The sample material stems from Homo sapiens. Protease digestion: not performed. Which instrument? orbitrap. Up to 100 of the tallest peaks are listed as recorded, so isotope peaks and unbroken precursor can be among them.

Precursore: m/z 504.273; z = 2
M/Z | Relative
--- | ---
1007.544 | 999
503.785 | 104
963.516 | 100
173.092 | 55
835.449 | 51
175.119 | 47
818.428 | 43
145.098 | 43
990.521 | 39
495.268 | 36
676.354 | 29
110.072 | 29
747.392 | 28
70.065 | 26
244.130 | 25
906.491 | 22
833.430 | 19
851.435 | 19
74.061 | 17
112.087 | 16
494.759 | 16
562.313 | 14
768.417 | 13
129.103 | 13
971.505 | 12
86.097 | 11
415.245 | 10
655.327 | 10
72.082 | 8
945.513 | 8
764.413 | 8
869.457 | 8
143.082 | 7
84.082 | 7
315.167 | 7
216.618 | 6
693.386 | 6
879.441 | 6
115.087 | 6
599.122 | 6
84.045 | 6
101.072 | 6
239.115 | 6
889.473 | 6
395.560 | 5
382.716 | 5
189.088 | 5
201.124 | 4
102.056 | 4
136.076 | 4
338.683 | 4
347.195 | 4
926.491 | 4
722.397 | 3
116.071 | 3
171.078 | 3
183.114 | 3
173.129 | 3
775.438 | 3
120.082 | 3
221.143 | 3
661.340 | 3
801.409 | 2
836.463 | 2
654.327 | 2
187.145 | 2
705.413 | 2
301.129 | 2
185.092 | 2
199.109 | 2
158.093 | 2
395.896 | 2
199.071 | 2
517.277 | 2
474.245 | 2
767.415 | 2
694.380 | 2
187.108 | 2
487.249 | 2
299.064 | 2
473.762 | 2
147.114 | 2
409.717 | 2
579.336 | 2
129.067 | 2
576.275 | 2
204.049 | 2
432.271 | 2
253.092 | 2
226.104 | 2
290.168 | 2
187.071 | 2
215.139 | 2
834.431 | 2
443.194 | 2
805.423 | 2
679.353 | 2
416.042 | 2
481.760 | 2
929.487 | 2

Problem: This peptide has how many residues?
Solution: Number of residues: 9.

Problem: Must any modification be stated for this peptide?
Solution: Modifications to report: none.

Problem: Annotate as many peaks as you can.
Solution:
  1007.544 precursor
  173.092 b2
  835.449 y7
  175.119 y1
  818.428 y7-NH3
  145.098 a2
  495.268 precursor-H2O(2+)
  676.354 y5-NH3
  747.392 y6-NH3
  244.130 b3
  906.491 y8
  833.430 b8
  74.061 a1
  112.087 immonium R-NH3
  562.313 y4-NH3
  415.245 y3-NH3
  764.413 y6
  315.167 b4
  693.386 y5
  889.473 y8-NH3
  382.716 y6(2+)
  338.683 y5-NH3(2+)
  347.195 y5(2+)
  120.082 immonium F
  158.093 y1-NH3
  409.717 y7-NH3(2+)
  579.336 y4
  576.275 b6
  432.271 y3
  834.431 b8+i

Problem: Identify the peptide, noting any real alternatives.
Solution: {"TAAANFTRR": 0.99}